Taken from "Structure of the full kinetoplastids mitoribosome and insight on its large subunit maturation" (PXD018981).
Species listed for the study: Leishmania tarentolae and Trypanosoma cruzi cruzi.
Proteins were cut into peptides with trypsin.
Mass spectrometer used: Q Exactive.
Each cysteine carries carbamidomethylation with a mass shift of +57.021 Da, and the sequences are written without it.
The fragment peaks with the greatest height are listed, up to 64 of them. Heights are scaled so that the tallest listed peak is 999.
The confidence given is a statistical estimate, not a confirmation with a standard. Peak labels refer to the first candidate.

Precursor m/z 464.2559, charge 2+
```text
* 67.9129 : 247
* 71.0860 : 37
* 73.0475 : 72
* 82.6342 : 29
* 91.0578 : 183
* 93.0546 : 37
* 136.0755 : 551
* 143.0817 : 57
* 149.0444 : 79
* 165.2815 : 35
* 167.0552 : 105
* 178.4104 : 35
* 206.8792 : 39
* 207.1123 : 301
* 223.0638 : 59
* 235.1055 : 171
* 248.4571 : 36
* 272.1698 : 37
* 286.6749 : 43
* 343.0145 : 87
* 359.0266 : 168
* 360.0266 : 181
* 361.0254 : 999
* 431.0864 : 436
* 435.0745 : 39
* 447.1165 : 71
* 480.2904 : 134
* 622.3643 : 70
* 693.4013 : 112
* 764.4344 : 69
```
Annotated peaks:
  136.0755 immonium Y
  207.1123 a2
  235.1055 b2
  480.2904 y4
  622.3643 y6
  693.4013 y7
  764.4344 y8
Best match: YAAAAPHVK - secure
Formula: C43H66N12O11; Precursor mass error: -0.2 ppm; Bond coverage: 4 of 8; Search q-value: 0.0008; Measured neutral mass: 926.497 Da; Residues the ladder does not order: P6-K9